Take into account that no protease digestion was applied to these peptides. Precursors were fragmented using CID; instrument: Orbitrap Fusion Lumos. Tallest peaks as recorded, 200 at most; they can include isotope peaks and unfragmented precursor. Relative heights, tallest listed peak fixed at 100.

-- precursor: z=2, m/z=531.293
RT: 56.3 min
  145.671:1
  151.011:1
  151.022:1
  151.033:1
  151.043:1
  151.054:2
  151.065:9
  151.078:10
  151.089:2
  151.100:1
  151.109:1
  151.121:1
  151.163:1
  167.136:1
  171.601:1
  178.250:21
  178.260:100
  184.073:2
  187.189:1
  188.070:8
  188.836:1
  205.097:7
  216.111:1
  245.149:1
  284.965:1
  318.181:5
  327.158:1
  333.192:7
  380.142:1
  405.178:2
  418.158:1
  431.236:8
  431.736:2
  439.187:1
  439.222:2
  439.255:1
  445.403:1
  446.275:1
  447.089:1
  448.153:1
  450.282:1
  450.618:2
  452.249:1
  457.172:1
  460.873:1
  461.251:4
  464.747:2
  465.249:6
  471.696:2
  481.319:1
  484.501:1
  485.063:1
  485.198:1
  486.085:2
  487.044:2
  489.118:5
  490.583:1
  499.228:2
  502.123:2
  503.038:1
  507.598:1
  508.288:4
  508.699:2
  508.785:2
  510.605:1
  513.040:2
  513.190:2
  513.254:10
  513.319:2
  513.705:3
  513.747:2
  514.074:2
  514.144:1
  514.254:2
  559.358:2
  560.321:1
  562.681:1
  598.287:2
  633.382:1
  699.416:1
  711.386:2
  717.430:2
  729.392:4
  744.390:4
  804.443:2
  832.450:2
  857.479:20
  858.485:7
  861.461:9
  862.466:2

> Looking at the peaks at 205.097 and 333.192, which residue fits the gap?
The observed gap, 128.095, agrees with the residue mass of lysine (K), 128.095.

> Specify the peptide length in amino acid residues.
9 amino acid residues.

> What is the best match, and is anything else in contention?
* LSGPFVQKW: near certain, 99%

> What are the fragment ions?
205.097 (y1); 333.192 (y2); 431.236 (y7²⁺); 431.736 (y7²⁺+i); 461.251 (y3); 560.321 (y4); 711.386 (b7-H2O); 729.392 (b7); 804.443 (y6); 857.479 (b8); 858.485 (b8+i); 861.461 (y7); 862.466 (y7+i)

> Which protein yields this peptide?
Trifunctional purine biosynthetic protein adenosine-3 (GART, P22102), residues 899 to 907.

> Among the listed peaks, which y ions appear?
y1, y2, y3, y4, y6 and y7.

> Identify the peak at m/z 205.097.
m/z 205.097: y1, the last residue (W), charge 1+.

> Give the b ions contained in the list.
b7 and b8.